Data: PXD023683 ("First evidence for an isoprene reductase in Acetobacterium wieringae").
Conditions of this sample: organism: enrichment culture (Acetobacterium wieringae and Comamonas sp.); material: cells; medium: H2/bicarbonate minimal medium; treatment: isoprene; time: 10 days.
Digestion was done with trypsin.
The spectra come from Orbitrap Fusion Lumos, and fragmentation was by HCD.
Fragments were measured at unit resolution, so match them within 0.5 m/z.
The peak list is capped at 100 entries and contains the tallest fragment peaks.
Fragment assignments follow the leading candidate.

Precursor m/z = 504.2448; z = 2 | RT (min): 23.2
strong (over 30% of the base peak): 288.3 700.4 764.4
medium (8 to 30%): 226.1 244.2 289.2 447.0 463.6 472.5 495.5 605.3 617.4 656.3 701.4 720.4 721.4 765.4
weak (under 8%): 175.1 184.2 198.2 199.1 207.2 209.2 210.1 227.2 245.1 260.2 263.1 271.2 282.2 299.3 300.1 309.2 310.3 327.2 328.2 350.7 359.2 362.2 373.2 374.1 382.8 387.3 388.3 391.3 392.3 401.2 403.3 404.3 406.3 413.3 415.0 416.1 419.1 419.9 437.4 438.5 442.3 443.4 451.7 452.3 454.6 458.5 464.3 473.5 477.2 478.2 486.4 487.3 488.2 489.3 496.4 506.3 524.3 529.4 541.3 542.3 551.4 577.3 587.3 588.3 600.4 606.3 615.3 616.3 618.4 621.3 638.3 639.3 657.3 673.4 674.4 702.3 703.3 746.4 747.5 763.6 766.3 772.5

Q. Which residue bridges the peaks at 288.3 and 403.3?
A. The two peaks differ by 115.0; this matches aspartate (D), residue mass 115.0.

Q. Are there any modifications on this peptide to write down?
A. Yes. Mods: oxidation on M3.

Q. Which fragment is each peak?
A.
y1	175.1
b2-H2O	226.1
b2	244.2
y2	288.3
y5++	309.2
b3	391.3
y3	403.3
y3 isotope	404.3
y7++	447.0
p-H2O++	495.5
b4	506.3
b5	605.3
b5 isotope	606.3
y5	617.4
y5 isotope	618.4
b6	720.4
b6 isotope	721.4
y6	764.4
y6 isotope	765.4

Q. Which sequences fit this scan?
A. DKM(ox)DVDIR - almost certain

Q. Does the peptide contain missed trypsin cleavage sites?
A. 1 in total, after K2.

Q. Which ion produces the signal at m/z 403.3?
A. What appears at m/z 403.3 is y3, namely the last 3 residues (DIR), charge 1+.

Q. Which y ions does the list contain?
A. y1, y2, y3, y5, y6 and y7.

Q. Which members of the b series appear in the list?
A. b2, b3, b4, b5 and b6.